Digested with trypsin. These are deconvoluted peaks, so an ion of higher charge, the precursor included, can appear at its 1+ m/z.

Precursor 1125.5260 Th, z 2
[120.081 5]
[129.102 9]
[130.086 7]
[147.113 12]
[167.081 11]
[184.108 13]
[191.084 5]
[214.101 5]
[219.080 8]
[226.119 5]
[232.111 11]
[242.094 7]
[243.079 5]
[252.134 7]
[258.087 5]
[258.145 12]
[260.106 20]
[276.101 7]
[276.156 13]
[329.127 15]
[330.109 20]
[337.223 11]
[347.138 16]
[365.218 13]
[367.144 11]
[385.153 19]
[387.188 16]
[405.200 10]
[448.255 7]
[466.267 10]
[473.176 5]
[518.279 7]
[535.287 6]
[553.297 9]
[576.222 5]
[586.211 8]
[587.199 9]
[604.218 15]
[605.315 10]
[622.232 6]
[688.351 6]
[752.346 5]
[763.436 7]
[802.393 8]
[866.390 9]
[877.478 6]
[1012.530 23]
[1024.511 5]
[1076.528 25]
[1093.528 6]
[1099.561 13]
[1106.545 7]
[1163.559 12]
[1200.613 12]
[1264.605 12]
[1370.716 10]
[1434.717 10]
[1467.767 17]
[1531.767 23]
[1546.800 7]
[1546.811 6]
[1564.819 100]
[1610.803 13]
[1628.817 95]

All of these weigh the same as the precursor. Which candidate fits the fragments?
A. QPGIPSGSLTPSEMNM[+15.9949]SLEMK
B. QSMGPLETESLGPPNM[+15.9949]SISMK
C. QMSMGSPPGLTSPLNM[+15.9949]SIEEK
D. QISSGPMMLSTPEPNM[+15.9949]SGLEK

C: QMSMGSPPGLTSPLNM[+15.9949]SIEEK. The b and y ion matches total 2 for A, 2 for B, 16 for C and 2 for D.

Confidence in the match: 99%
Identified fragments: {"y1 +K": 147.113, "y2 +E": 276.156, "y3 +E": 405.200, "y4 +I": 518.279, "y5 +S": 605.315, "y6 +M[+15.9949]": 752.346, "y7 +N": 866.390, "y9 +PL": 1076.528, "y10 +S": 1163.559, "y11 +T": 1264.605, "y13 +GL": 1434.717, "y14 +P": 1531.767, "y15 +P": 1628.817, "b2 +QM": 260.106, "b3 +S": 347.138, "b6 +MGS": 622.232, "y1-H2O": 129.102, "y1-NH3": 130.086, "y2-H2O": 258.145, "y3-H2O": 387.188, "y6-CH4SO": 688.351, "y7-CH4SO": 802.393, "y9-CH4SO": 1012.530, "y10-CH4SO": 1099.561, "y11-CH4SO": 1200.613, "y13-CH4SO": 1370.716, "y14-CH4SO": 1467.767, "y15-CH4SO": 1564.819, "y15-H2O": 1610.803, "b2-H2O": 242.094, "b2-NH3": 243.079, "b3-H2O": 329.127, "b3-NH3": 330.109, "b6-H2O": 604.218, "a2": 232.111, "prec-CH4SO++": 1093.528, "MS-CO internal": 191.084, "MS internal": 219.080, "PPG internal": 252.134, "SMG internal": 276.101, "PPGL internal": 365.218, "PPGLT internal": 466.267, "PPGLTS internal": 553.297}